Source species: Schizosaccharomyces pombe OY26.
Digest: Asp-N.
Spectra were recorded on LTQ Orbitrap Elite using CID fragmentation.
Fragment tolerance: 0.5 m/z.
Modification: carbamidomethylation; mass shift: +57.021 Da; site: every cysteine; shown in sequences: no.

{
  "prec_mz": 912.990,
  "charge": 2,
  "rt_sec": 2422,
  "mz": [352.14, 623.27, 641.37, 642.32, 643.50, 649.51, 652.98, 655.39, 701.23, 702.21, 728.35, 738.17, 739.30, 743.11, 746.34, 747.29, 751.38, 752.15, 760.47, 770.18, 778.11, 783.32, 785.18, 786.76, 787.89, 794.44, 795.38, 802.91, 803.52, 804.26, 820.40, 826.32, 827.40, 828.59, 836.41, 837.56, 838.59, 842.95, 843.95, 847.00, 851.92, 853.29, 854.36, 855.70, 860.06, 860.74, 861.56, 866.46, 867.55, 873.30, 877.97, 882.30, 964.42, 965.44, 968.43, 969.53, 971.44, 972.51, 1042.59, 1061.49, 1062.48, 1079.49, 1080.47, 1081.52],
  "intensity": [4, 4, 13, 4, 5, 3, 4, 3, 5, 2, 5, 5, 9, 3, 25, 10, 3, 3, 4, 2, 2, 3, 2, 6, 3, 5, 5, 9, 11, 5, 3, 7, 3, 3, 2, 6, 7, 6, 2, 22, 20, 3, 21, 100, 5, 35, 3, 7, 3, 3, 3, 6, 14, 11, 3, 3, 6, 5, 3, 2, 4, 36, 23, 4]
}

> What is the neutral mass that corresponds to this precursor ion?
1823.965 Da [(m/z − 1.00728) × 2].

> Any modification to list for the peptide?
None to report.

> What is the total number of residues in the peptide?
The peptide is 16 residues long.

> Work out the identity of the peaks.
y7 (746.34); y9 (971.44); y10 (1042.59); y15 2+ (855.70); b3 (352.14); b6 (783.32); b7 (854.36); b9 (1079.49); b15 2+ (860.74); b7-H2O (836.41); b9-H2O (1061.49); b9-NH3 (1062.48); a7 (826.32); y7 isotope (747.29); y9 isotope (972.51); b9 isotope (1080.47)

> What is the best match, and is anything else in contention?
DHVFRQAPKPKNTSIS - very strong

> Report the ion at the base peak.
The peak at m/z 855.70 belongs to y15 2+, i.e. the last 15 residues (HVFRQAPKPKNTSIS), charge 2+.

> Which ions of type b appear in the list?
b3, b6, b7, b9 and b15.

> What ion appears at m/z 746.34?
For m/z 746.34, the assignment is y7: the last 7 residues (PKNTSIS), charge 1+.